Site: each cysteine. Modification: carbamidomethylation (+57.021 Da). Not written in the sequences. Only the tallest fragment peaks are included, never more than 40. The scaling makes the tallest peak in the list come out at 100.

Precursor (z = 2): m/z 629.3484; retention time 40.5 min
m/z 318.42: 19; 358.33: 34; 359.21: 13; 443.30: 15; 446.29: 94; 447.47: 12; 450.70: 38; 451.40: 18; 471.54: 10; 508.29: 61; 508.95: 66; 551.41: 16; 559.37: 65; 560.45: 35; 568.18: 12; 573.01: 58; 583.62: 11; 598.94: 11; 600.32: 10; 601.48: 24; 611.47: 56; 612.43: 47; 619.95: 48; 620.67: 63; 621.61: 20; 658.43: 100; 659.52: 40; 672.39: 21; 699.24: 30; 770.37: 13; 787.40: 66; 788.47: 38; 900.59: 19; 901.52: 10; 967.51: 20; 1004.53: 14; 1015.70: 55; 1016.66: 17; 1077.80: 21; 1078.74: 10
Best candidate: LEDLEVIQHR(+6)
Est. probability: 99%
Formula: C48[13C]6H90N16O18
Precursor error: +0.2 ppm
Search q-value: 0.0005
Order taken from the database: none
Peaks accounted for: 318.42 is y2; 358.33 is b3; 443.30 is a4; 446.29 is y3; 447.47 is y3 13C; 450.70 is y7++; 508.29 is y8++; 559.37 is y4; 573.01 is y9++; 600.32 is b5; 620.67 is precursor-H2O++; 658.43 is y5; 659.52 is y5 13C; 699.24 is b6; 770.37 is y6-NH3; 787.40 is y6; 788.47 is y6 13C; 900.59 is y7; 901.52 is y7 13C; 1015.70 is y8; 1016.66 is y8 13C; 1077.80 is b9; 1078.74 is b9 13C

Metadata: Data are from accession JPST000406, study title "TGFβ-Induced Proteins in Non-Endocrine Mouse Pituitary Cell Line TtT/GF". Organism(s): Mus musculus. Recorded for this sample: strain: TtT/GF; material: cultured cells; silac mix: vehicle (light) and SB431542 TGFβ receptor I inhibitor (heavy); fraction: fraction 4. Peptides were produced with trypsin as the protease. Instrument of acquisition: LTQ Orbitrap. Fragment tolerance: 0.5 m/z.